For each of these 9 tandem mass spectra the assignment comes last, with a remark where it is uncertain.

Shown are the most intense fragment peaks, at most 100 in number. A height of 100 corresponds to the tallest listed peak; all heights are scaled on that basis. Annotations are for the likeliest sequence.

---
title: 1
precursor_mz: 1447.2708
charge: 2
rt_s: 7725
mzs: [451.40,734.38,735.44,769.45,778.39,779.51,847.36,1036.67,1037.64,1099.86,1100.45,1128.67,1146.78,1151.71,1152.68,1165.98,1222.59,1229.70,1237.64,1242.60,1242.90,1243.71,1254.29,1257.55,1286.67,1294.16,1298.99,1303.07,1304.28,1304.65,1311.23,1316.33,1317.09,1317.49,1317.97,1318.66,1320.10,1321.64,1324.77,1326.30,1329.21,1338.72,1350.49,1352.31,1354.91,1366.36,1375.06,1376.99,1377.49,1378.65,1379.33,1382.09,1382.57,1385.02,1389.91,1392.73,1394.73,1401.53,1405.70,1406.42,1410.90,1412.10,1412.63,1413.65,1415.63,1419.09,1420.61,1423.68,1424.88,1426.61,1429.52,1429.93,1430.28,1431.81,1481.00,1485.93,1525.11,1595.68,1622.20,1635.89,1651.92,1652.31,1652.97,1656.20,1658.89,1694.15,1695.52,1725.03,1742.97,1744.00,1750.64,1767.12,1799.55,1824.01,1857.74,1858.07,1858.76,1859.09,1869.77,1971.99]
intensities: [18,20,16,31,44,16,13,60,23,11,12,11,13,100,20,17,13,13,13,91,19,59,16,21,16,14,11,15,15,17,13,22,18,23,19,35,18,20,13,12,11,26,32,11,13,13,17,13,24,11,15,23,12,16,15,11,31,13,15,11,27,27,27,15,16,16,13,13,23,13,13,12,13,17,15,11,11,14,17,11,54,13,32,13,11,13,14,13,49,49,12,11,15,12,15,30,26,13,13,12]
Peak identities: 451.40 y1, 769.45 b4, 1036.67 y6, 1037.64 y6 M+1, 1151.71 y7, 1152.68 y7 M+1, 1242.60 b8, 1481.00 y10, 1651.92 y12, 1742.97 b13, 1744.00 b13 M+1, 1858.07 b14
ID: [iTRAQ8plex]-IITHPNFN[Deamidated]GNTLDN[Deamidated]DIMLIK[iTRAQ8plex] (toss-up) / [iTRAQ8plex]-IITHPNFNGN[Deamidated]TLDN[Deamidated]DIMLIK[iTRAQ8plex] (long shot)

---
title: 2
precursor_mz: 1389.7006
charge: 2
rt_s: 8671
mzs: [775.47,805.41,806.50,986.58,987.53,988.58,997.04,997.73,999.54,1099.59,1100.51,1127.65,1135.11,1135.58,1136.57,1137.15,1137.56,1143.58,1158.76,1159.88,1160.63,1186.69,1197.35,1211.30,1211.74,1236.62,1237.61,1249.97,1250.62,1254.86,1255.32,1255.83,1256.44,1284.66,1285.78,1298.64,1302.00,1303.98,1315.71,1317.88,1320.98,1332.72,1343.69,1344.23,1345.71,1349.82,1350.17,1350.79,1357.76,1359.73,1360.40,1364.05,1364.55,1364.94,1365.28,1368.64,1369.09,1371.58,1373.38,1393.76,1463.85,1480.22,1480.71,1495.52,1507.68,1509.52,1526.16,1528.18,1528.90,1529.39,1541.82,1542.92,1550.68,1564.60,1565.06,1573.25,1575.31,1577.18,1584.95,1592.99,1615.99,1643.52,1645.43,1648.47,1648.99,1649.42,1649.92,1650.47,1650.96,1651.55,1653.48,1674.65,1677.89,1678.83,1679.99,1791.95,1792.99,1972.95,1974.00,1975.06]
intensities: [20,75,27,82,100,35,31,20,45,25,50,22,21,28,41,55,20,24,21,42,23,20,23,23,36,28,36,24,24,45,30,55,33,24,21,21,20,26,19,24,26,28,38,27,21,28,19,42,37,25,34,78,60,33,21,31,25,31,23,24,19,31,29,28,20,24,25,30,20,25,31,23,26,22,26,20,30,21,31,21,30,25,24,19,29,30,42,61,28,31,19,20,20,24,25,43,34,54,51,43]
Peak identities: 775.47 y6, 805.41 b4, 806.50 b4 M+1, 987.53 y8, 988.58 y8 M+1, 1100.51 y9, 1186.69 b7, 1237.61 y10, 1298.64 b8-17, 1315.71 b8, 1332.72 y11-18, 1350.79 y11, 1463.85 y12, 1541.82 b10, 1542.92 b10 M+1, 1592.99 y13, 1678.83 b11, 1679.99 b11 M+1, 1791.95 b12, 1792.99 b12 M+1, 1974.00 y16, 1975.06 y16 M+1
ID: [iTRAQ8plex]-EQQN[Deamidated]AFYEILHLPN[Deamidated]LTEEQR (toss-up) / [iTRAQ8plex]-EQQN[Deamidated]AFYEILHLPNLTEEQ[Deamidated]R (long shot)

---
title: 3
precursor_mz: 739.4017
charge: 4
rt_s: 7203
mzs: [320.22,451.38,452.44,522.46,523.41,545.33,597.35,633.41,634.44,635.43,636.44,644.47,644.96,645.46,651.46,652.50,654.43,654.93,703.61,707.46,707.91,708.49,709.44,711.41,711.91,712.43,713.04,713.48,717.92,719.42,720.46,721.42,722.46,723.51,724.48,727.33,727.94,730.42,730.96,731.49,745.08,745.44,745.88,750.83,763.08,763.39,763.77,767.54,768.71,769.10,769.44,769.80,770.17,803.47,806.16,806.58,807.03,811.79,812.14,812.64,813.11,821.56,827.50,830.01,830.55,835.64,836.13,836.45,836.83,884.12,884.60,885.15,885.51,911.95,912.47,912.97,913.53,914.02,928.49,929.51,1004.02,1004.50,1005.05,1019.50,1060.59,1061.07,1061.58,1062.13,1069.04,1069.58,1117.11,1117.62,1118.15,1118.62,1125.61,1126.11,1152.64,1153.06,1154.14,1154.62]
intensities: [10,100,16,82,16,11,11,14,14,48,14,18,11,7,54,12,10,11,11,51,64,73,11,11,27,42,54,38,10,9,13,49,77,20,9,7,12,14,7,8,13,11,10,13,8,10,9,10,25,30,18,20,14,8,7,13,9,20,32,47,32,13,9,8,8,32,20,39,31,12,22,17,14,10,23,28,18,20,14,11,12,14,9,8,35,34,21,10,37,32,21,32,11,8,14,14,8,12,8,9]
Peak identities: 451.38 y1, 452.44 y1 M+1, 522.46 y2, 523.41 y2 M+1, 633.41 y3-18, 634.44 y3-17, 651.46 y3, 652.50 y3 M+1, 654.43 b9^2, 711.91 b10^2, 722.46 y4, 723.51 y4 M+1, 835.64 y5, 1004.02 b16^2, 1060.59 b17^2, 1117.11 b18^2, 1152.64 b19^2, 1154.62 y16^2
ID: NGFIQSLK[iTRAQ8plex]DDPSQSANLLAEAK[iTRAQ8plex] (near certain)

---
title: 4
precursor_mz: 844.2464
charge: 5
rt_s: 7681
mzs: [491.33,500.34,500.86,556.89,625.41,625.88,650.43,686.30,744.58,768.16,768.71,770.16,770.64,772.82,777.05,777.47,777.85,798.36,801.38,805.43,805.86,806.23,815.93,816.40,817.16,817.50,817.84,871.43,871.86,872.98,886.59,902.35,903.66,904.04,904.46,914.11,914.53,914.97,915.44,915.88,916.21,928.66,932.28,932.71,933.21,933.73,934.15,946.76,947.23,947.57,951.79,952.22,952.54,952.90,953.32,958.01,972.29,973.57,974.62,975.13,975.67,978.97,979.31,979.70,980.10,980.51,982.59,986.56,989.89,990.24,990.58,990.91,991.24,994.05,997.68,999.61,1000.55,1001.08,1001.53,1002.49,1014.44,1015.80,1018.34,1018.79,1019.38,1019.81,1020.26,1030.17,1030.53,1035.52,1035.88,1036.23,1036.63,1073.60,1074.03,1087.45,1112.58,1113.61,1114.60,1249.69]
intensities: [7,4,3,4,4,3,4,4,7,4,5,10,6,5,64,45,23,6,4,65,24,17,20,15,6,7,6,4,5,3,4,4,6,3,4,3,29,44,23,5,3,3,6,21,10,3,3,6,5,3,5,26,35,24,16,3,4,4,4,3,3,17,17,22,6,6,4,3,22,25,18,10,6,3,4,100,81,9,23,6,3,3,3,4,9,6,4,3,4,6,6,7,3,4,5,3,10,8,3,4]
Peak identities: 491.33 b2, 902.35 y7, 914.97 b15^3, 952.54 b16^3, 990.24 b17^3, 999.61 y8, 1000.55 y8 M+1, 1112.58 y9, 1113.61 y9 M+1, 1249.69 y10
ID: [iTRAQ8plex]-ADNK[iTRAQ8plex]FN[Deamidated]K[iTRAQ8plex]EQQNAFYEILHLPNLNEEQR selected as M+1 (long shot) / [iTRAQ8plex]-ADN[Deamidated]K[iTRAQ8plex]FNK[iTRAQ8plex]EQQNAFYEILHLPNLNEEQR selected as M+1 (long shot) / [iTRAQ8plex]-ADNK[iTRAQ8plex]FN[Deamidated]K[iTRAQ8plex]EQ[Deamidated]QNAFYEILHLPNLNEEQR (long shot) / [iTRAQ8plex]-ADN[Deamidated]K[iTRAQ8plex]FNK[iTRAQ8plex]EQ[Deamidated]QNAFYEILHLPNLNEEQR (long shot)

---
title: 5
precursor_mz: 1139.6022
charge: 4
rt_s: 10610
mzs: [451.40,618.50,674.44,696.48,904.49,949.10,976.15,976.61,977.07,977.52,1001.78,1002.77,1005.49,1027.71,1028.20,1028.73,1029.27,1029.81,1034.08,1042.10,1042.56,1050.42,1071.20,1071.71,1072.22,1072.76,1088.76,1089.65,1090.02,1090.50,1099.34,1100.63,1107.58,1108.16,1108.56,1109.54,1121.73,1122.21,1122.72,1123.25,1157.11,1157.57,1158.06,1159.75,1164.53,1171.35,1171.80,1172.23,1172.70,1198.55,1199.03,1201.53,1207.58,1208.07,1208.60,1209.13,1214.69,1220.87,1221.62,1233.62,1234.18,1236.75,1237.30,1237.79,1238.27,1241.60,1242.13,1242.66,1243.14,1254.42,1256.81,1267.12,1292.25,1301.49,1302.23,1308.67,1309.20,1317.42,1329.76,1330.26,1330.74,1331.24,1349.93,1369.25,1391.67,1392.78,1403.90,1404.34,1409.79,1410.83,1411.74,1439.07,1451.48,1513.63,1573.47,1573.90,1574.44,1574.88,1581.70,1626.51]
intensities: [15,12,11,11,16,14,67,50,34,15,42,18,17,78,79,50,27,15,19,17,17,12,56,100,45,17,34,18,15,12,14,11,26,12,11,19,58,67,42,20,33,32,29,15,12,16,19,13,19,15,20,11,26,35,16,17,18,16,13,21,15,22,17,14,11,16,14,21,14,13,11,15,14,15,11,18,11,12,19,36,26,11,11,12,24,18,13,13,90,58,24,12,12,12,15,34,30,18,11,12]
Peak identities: 451.40 y1, 618.50 b3, 904.49 y5, 1001.78 y6, 1002.77 y6 M+1, 1027.71 y16^2, 1071.20 y17^2, 1088.76 y7, 1107.58 b8 or b19^2, 1121.73 y18^2, 1157.11 b20^2, 1159.75 y8, 1171.35 y19^2, 1207.58 b21^2, 1236.75 y20^2, 1301.49 y21^2, 1308.67 b10, 1330.26 y22^2, 1391.67 b11-18, 1392.78 b11-18 M+1, 1409.79 b11, 1410.83 b11 M+1, 1439.07 y24^2, 1573.47 y27^2
ID: [iTRAQ8plex]-SLLSTGDENSTPGDAFGEMVTSPLTQLTLQASPLQIVK[iTRAQ8plex] selected as M+1 (likely) / [iTRAQ8plex]-SLLSTGDENSTPGDAFGEMVTSPLTQ[Deamidated]LTLQASPLQIVK[iTRAQ8plex] (long shot) / [iTRAQ8plex]-SLLSTGDENSTPGDAFGEMVTSPLTQLTLQ[Deamidated]ASPLQIVK[iTRAQ8plex] (long shot)

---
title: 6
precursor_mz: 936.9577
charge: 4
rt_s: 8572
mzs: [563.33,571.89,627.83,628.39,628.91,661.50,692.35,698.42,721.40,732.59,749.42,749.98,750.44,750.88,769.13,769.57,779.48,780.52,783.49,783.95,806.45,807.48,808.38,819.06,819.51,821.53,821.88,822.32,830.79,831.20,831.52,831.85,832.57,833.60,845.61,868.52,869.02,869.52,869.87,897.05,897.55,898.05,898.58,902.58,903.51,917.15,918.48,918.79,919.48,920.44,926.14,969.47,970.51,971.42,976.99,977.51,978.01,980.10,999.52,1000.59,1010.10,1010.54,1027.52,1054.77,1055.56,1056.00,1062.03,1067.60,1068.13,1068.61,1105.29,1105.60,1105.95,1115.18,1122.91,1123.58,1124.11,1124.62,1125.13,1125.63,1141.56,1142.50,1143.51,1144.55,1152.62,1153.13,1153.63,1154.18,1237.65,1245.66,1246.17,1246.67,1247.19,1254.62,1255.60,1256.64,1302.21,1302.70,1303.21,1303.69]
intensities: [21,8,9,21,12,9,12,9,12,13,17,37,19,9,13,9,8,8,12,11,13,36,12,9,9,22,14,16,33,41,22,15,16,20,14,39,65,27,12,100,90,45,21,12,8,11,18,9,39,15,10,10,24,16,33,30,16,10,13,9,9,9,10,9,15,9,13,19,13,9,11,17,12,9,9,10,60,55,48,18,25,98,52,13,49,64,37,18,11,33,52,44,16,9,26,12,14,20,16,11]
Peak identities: 563.33 y5, 661.50 b4, 692.35 y6, 732.59 b5, 807.48 y7, 808.38 y7 M+1, 845.61 b6, 897.05 b15^2, 902.58 b7, 903.51 b7 M+1, 970.51 y8, 971.42 y8 M+1, 976.99 y17^2, 1010.10 b17^2, 1027.52 y9, 1067.60 b18^2, 1124.11 b19^2, 1142.50 y10, 1143.51 y10 M+1, 1152.62 b20^2, 1245.66 b21^2, 1255.60 y11, 1256.64 y11 M+1, 1302.21 b22^2
ID: [iTRAQ8plex]-GSLVALGFSDGQEARPEDIGWLN[Deamidated]GYN[Deamidated]ETTGER (very likely) / [iTRAQ8plex]-GSLVALGFSDGQEARPEDIGWLNGYN[Deamidated]ETTGER selected as M+1 (long shot)

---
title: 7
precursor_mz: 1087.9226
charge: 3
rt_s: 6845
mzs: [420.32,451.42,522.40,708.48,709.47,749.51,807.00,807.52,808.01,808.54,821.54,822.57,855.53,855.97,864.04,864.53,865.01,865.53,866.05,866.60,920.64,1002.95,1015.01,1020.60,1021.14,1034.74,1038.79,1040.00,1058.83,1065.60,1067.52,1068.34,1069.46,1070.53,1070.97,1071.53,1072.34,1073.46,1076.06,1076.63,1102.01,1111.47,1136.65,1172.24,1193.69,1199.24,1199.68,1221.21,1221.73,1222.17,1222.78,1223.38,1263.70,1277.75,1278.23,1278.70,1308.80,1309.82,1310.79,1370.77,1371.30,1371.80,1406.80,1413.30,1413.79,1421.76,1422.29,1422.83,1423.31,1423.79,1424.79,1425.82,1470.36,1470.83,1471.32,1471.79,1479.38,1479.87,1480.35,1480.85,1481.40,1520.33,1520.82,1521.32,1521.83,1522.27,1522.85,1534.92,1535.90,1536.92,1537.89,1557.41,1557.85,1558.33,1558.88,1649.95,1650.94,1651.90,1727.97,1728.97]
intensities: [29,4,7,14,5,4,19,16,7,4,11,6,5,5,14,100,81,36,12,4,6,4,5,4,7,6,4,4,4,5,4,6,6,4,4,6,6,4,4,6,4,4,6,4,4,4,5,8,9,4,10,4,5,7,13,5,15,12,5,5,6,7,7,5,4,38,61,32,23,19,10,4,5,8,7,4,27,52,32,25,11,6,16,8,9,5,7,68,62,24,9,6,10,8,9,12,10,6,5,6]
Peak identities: 420.32 b1, 451.42 y1, 522.40 y2, 708.48 y4, 749.51 b8^2, 807.00 b9^2, 821.54 y5, 822.57 y5 M+1, 864.53 b10^2, 920.64 y6, 1020.60 b13^2, 1034.74 y7, 1065.60 b7, 1199.24 y17^2, 1221.21 b17^2, 1222.78 y9, 1277.75 b18^2, 1370.77 b20^2, 1421.76 y21^2, 1479.87 b8-18, 1534.92 y12, 1535.90 y12 M+1, 1649.95 y13, 1650.94 y13 M+1, 1727.97 b10, 1728.97 b10 M+1
ID: [iTRAQ8plex]-N[Deamidated]GFIQSLK[iTRAQ8plex]DDPSQSTNVLGEAK[iTRAQ8plex] (likely) / [iTRAQ8plex]-NGFIQ[Deamidated]SLK[iTRAQ8plex]DDPSQSTNVLGEAK[iTRAQ8plex] (long shot)

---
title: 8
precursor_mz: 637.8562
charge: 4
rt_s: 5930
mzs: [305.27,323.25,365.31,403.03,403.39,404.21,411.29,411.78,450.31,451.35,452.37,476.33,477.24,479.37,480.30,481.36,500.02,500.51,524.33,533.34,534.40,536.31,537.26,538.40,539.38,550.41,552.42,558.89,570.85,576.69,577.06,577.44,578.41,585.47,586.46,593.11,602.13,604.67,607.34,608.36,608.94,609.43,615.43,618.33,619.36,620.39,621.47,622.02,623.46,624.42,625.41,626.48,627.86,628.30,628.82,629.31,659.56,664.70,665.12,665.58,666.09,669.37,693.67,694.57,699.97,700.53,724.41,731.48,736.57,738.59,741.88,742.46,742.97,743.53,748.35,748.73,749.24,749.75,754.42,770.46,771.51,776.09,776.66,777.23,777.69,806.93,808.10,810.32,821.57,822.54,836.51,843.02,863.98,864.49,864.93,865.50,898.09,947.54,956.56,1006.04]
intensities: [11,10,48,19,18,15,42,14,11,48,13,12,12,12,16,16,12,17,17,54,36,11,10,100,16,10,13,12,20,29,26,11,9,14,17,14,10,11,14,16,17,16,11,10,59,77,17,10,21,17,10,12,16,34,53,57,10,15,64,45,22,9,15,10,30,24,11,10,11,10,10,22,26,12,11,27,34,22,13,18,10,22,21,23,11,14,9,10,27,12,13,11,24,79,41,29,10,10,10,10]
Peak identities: 411.29 y5^2, 451.35 y1, 452.37 y1 M+1, 533.34 b7^2 or y9^3, 538.40 y2, 539.38 y2 M+1, 724.41 y4, 742.46 y8^2, 749.24 b8^2, 821.57 y5, 822.54 y5 M+1, 864.49 b10^2, 956.56 b12^2, 1006.04 b13^2
ID: [iTRAQ8plex]-N[Deamidated]GFIQSLK[iTRAQ8plex]DDPSVSK[iTRAQ8plex] (very likely) / [iTRAQ8plex]-NGFIQ[Deamidated]SLK[iTRAQ8plex]DDPSVSK[iTRAQ8plex] (long shot)

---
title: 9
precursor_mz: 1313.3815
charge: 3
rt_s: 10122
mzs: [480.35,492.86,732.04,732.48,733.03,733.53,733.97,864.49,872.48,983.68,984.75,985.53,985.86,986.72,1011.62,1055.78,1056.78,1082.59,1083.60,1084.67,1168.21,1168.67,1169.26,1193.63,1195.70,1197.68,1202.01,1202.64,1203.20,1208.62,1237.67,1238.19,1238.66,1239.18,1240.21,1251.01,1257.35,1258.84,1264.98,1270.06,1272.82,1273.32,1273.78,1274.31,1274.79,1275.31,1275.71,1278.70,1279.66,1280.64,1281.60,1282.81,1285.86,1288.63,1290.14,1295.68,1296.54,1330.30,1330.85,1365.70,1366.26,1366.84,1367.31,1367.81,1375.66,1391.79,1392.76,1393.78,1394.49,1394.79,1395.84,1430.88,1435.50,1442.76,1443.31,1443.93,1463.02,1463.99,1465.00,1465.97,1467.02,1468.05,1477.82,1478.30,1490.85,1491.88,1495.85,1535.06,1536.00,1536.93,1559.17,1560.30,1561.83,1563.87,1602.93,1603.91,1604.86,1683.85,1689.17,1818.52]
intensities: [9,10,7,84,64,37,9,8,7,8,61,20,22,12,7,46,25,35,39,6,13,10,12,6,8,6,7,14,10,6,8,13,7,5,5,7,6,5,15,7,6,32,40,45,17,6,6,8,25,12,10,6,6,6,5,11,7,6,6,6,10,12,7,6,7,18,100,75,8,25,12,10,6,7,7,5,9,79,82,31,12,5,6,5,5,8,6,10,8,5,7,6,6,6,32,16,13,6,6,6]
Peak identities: 492.86 y6^2, 732.48 y11^2, 984.75 y6, 1055.78 y7, 1056.78 y7 M+1, 1168.21 y19^2, 1208.62 b8, 1237.67 b20^2, 1273.32 y21^2, 1279.66 b9, 1280.64 b9 M+1, 1366.84 y10, 1375.66 b10-17, 1392.76 b10, 1393.78 b10 M+1, 1463.99 y11, 1465.00 y11 M+1, 1535.06 y12, 1536.00 y12 M+1, 1602.93 b12, 1603.91 b12 M+1
ID: [iTRAQ8plex]-TEADTEQQ[Deamidated]ALPLPDLAEQFAPPDVAPPLLIK[iTRAQ8plex] selected as M+1 (toss-up) / [iTRAQ8plex]-TEADTEQ[Deamidated]Q[Deamidated]ALPLPDLAEQFAPPDVAPPLLIK[iTRAQ8plex] (long shot) / [iTRAQ8plex]-TEADTEQQ[Deamidated]ALPLPDLAEQ[Deamidated]FAPPDVAPPLLIK[iTRAQ8plex] (long shot) / [iTRAQ8plex]-TEADTEQ[Deamidated]QALPLPDLAEQ[Deamidated]FAPPDVAPPLLIK[iTRAQ8plex] (long shot)

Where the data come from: Organism of origin: Mus musculus. Sample conditions: strain: Ht22; material: cells; extract: PI3K p85 immunoprecipitate; mixed channels: astrocyte conditioned media x3, cell-free media x3, blocking-peptide negative control. The protease here was trypsin. Run on Orbitrap Fusion, fragmented with CID. The fragment scans are low resolution (about ±0.5 m/z).